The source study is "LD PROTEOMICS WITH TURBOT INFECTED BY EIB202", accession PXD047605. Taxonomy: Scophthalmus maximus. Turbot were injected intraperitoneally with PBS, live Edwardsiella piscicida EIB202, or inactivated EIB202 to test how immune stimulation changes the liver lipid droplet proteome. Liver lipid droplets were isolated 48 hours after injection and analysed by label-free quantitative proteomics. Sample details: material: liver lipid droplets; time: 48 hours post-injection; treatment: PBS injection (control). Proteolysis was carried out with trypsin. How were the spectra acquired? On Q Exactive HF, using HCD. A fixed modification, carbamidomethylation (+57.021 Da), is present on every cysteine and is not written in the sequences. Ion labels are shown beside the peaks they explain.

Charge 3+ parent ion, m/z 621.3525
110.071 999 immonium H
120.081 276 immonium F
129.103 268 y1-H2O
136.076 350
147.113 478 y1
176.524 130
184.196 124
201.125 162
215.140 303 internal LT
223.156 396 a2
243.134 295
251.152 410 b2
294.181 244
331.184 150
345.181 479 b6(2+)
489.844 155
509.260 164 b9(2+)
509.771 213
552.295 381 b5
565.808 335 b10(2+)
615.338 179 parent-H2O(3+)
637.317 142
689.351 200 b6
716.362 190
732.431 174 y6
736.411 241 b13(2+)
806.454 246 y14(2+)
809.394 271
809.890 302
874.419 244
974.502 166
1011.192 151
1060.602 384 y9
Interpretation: HLGPFHLTNLLLDLMK [0.99]
Calculated mass: 1861.0284 Da; Intensity explained: 64%; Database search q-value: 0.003; Order taken from the database: H1-L2, G3-F5, T8-N9, L11-D13, L14-M15